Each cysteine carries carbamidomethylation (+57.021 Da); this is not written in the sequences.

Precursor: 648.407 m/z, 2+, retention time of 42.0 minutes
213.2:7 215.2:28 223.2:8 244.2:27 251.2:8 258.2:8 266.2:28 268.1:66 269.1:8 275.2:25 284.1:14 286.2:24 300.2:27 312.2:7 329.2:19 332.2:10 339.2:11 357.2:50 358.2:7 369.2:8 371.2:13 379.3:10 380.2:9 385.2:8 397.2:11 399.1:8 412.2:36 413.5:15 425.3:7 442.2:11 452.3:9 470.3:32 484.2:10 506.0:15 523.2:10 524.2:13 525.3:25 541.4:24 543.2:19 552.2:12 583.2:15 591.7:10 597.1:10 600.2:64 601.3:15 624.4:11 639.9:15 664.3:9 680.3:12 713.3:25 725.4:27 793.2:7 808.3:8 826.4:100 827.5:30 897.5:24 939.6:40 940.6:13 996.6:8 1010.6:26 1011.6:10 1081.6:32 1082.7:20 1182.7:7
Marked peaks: y2 275.2; y3 412.2; y4 525.3; y5 624.4; y6 725.4; y7 826.4; y8 939.6; y9 1010.6; y9²⁺ 506.0; y10 1081.6; y10²⁺ 541.4; y11 1182.7; b2 215.2; b3 286.2; b4 357.2; b5 470.3; y7-H2O 808.3; b3-H2O 268.1; b4-H2O 339.2; b5-H2O 452.3; a4 329.2; a5 442.2; b4 iso1 358.2; y7 iso1 827.5; y8 iso1 940.6; y9 iso1 1011.6; y10 iso1 1082.7
Candidate: LTAAITTVLHKK
Posterior probability: 99%
Close rivals: none close
Intensity explained: 58%
Bonds covered: 10 of 11
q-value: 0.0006
Protein match: Elongation factor Tu (tuf, P33166)
Protein positions: 28-39
Observed mass: 1294.799 Da
Order not shown by the fragments: none

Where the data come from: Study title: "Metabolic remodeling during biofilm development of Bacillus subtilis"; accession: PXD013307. The sample material stems from Bacillus subtilis subsp. subtilis NCIB 3610 = ATCC 6051 = DSM 10. Conditions of this sample: strain: NCIB 3610; material: pellicle biofilm cells; time: 28 h. Enzyme used for proteolysis: trypsin. Peptide fragmentation: HCD. Fragment masses are of low resolution, good to about 0.5 m/z.